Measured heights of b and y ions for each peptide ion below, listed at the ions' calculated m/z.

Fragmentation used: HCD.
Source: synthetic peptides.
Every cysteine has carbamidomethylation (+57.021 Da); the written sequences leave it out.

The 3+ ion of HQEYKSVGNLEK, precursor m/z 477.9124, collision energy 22
147.113 ... 35 y1;
266.125 ... 24 b2;
276.155 ... 6 y2;
330.190 ... 3 y6^2;
343.666 ... 24 b5^2;
373.706 ... 19 y7^2;
387.182 ... 21 b6^2;
389.239 ... 3 y3;
395.167 ... 62 b3;
436.717 ... 24 b7^2;
437.753 ... 12 y8^2;
503.282 ... 4 y4;
519.285 ... 100 y9^2;
522.249 ... 9 b9^2;
558.231 ... 71 b4;
560.304 ... 84 y5;
578.791 ... 12 b10^2;
583.806 ... 21 y10^2;
643.312 ... 50 b11^2;
647.836 ... 63 y11^2;
659.372 ... 34 y6;
686.326 ... 41 b5;
746.404 ... 87 y7;
874.499 ... 3 y8

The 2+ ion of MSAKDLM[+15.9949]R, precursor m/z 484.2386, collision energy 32
175.119 ... 17 y1;
219.080 ... 30 b2;
290.117 ... 5 b3;
322.154 ... 5 y2;
339.684 ... 29 y5^2;
375.202 ... 45 y6^2;
418.212 ... 4 b4;
418.718 ... 100 y7^2;
435.238 ... 29 y3;
533.239 ... 13 b5;
550.265 ... 71 y4;
646.323 ... 3 b6;
678.360 ... 40 y5;
749.397 ... 39 y6;
793.358 ... 2 b7;
836.429 ... 45 y7

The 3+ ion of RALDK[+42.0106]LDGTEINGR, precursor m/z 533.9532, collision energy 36
175.119 ... 8 y1;
232.140 ... 8 y2;
313.685 ... 8 b5^2;
341.230 ... 8 b3;
346.183 ... 28 y3;
456.257 ... 69 b4;
459.267 ... 50 y4;
571.296 ... 2 b10^2;
588.310 ... 43 y5;
626.362 ... 100 b5;
689.358 ... 12 y6;
739.446 ... 17 b6;
746.379 ... 45 y7;
854.473 ... 16 b7;
861.406 ... 43 y8;
911.495 ... 7 b8;
974.490 ... 2 y9;
1141.585 ... 4 b10

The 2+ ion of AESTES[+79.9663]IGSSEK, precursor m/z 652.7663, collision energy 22
147.113 ... 7 y1;
201.087 ... 73 b2;
276.155 ... 5 y2;
288.119 ... 15 b3;
363.187 ... 11 y3;
389.167 ... 5 b4;
450.219 ... 10 y4;
458.687 ... 2 y8^2;
507.241 ... 52 y5;
509.210 ... 4 y9^2;
518.209 ... 7 b5;
552.726 ... 72 y10^2;
617.248 ... 15 y11^2;
620.325 ... 9 y6;
787.323 ... 31 y7;
798.292 ... 3 b7;
916.366 ... 18 y8;
1017.414 ... 28 y9;
1104.446 ... 100 y10;
1158.420 ... 2 b11

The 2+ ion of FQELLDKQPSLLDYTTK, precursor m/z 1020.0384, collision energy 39
147.113 ... 19 y1;
248.160 ... 25 y2;
276.134 ... 100 b2;
349.208 ... 20 y3;
405.177 ... 76 b3;
512.271 ... 22 y4;
518.261 ... 16 b4;
627.298 ... 18 y5;
631.345 ... 3 b5;
740.383 ... 10 y6;
746.372 ... 3 b6;
853.467 ... 3 y7;
940.499 ... 4 y8;
1002.525 ... 11 b8;
1037.551 ... 27 y9;
1408.732 ... 3 y12

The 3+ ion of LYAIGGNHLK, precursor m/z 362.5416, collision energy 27
147.113 ... 5 y1;
260.197 ... 4 y2;
277.155 ... 11 b2;
284.664 ... 2 y5^2;
313.174 ... 10 y6^2;
348.192 ... 3 b3;
369.716 ... 19 y7^2;
397.256 ... 5 y3;
405.235 ... 6 y8^2;
486.767 ... 3 y9^2;
511.299 ... 2 y4;
568.320 ... 7 y5;
625.342 ... 100 y6;
738.426 ... 20 y7;
809.463 ... 7 y8

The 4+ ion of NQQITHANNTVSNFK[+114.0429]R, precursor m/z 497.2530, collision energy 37
175.119 ... 23 y1;
243.109 ... 19 b2;
282.666 ... 3 y3^2;
371.167 ... 7 b3;
417.257 ... 18 y2;
454.223 ... 7 b8^2;
484.251 ... 3 b4;
511.244 ... 5 b9^2;
564.325 ... 25 y3;
678.368 ... 27 y4;
722.358 ... 2 b6;
765.400 ... 100 y5;
793.395 ... 3 b7;
864.469 ... 13 y6;
907.438 ... 5 b8;
1021.481 ... 3 b9

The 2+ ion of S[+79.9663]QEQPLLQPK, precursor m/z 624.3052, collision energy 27
147.113 ... 6 y1;
244.166 ... 33 y2;
296.064 ... 6 b2;
348.226 ... 3 y6^2;
372.224 ... 13 y3;
412.255 ... 2 y7^2;
425.107 ... 8 b3;
476.777 ... 2 y8^2;
485.308 ... 8 y4;
553.165 ... 4 b4;
598.392 ... 3 y5;
695.445 ... 100 y6;
823.504 ... 49 y7;
876.386 ... 2 b7;
952.546 ... 18 y8;
1004.445 ... 2 b8